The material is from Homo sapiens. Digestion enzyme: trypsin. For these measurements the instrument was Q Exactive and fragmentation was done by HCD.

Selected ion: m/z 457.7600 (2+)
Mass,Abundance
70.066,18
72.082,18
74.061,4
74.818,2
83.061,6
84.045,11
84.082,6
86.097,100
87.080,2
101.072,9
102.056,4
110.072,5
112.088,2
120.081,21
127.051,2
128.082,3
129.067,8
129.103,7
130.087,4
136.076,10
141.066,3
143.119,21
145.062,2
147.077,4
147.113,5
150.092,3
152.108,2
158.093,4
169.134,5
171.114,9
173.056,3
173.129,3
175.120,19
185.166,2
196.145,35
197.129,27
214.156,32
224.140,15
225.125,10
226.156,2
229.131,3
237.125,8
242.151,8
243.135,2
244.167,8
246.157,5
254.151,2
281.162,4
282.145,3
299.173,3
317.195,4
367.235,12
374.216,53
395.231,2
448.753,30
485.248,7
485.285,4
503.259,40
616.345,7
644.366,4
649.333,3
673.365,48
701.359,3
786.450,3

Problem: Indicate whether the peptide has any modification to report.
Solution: None.

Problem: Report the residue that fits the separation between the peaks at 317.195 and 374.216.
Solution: With a residue mass of 57.021, glycine (G) matches the gap of 57.021.

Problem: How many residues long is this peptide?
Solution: It has 9 residues.

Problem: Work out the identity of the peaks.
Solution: 86.097 Imm-L/I | 374.216 y4 | 673.365 y7 | 503.259 y5 | 214.156 a2 | 448.753 prec-H2O++ | 143.119 internal-LG-CO | 175.120 y1 | 224.140 b2-H2O | 84.045 Imm-E-H2O | 225.125 b2-NH3 | 101.072 a1 | 171.114 internal-LG | 242.151 b2 | 129.067 internal-GA | 485.248 y5-H2O | 616.345 y6 | 246.157 y2 | 281.162 b3-H2O | 102.056 Imm-E | 158.093 y1-NH3 | 317.195 y3 | 282.145 b3-NH3 | 229.131 y2-NH3 | 299.173 b3 | 786.450 y8 | 395.231 b4-NH3 | 243.135 internal-LE | 112.088 Imm-R-NH3

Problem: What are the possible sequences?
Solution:
1. QLGLEGAAR: 99%